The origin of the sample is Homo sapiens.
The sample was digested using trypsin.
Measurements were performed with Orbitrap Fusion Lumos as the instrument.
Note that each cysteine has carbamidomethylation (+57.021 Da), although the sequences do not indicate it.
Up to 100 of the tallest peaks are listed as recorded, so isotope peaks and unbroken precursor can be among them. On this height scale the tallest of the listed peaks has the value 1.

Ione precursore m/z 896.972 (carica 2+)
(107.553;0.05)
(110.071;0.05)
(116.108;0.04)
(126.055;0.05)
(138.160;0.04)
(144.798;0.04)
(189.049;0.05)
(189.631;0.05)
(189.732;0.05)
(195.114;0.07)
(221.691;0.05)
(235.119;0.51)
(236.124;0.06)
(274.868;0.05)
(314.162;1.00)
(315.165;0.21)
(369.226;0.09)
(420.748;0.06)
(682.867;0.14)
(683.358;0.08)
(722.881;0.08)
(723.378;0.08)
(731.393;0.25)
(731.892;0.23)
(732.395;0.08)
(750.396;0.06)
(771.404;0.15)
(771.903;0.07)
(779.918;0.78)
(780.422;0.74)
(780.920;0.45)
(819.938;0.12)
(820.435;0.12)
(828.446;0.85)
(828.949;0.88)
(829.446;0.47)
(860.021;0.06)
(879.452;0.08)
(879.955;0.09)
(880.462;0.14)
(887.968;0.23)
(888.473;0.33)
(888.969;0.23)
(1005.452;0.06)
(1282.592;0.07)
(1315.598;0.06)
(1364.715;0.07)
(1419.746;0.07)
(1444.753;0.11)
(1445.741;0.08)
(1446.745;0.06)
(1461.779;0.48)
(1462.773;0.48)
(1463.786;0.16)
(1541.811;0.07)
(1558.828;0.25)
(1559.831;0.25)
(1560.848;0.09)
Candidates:
- HPPPPPFQNQQRPPR	90%
Molecular formula: C81H121N27O20
Calculated mass: 1791.9281 Da
Bonds covered: 5 of 14
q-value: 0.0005
Protein match: Proline-rich protein 4 (PRR4, Q16378)
Location: 82-96
Taxon: Homo sapiens
Measured neutral mass: 1791.929 Da
Order taken from the database: P5-R12, P13-R15
Interpreted peaks: 314.16 b3-H2O, 828.95 y14++ isotope, 828.45 y14++, 779.92 y13++, 780.42 y13++ isotope, 235.12 b2, 1461.78 y12, 1462.77 y12 isotope, 829.45 y14++ 2nd isotope, 780.92 y13++ 2nd isotope, 888.47 precursor-H2O++ isotope, 731.39 y12++, 1558.83 y13, 1559.83 y13 isotope, 887.97 precursor-H2O++, 888.97 precursor-H2O++ 2nd isotope, 731.89 y12++ isotope, 315.17 b3-H2O isotope, 1463.79 y12 2nd isotope, 771.40 y13-NH3++, 682.87 y11++, 820.44 y14-NH3++ isotope, 819.94 y14-NH3++, 1444.75 y12-NH3, 369.23 y3, 722.88 y12-NH3++, 732.40 y12++ 2nd isotope, 723.38 y12-NH3++ isotope, 771.90 y13-NH3++ isotope, 1541.81 y13-NH3, 1364.72 y11, 195.11 PP internal, 236.12 b2 isotope, 110.07 immonium H